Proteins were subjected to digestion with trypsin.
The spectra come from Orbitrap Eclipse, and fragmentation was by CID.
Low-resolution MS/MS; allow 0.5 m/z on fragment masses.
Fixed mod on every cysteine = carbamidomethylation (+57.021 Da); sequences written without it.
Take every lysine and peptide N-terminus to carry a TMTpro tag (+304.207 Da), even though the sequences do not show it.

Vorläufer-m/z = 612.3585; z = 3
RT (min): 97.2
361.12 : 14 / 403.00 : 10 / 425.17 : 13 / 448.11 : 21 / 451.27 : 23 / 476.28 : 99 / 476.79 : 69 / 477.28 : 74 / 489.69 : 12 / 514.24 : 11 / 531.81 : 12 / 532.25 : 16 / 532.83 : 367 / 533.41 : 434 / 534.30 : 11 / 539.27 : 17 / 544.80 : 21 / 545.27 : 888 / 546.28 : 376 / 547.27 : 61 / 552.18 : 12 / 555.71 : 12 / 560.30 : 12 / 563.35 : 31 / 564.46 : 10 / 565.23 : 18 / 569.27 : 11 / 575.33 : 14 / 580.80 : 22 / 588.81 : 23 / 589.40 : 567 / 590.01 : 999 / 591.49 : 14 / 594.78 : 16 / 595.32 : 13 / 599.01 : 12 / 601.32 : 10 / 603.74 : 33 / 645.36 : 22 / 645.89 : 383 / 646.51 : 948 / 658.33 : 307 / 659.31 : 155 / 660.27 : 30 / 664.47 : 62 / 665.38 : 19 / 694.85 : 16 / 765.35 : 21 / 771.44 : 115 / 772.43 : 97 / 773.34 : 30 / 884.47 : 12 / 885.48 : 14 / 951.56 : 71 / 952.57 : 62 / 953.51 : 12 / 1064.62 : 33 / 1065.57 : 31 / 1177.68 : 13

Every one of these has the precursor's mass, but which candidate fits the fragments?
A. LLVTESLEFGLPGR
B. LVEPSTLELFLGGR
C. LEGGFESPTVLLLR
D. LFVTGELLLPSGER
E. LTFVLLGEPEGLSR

Answer: D

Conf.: 99%
Marked peaks: 448.11 (y4) | 545.27 (y5) | 658.33 (y6) | 771.44 (y7) | 884.47 (y8) | 664.47 (b3) | 765.35 (b4) | 951.56 (b6) | 476.28 (b6++) | 1064.62 (b7) | 532.83 (b7++) | 1177.68 (b8) | 589.40 (b8++) | 645.89 (b9++) | 546.28 (y5 M+1) | 659.31 (y6 M+1) | 665.38 (b3 M+1)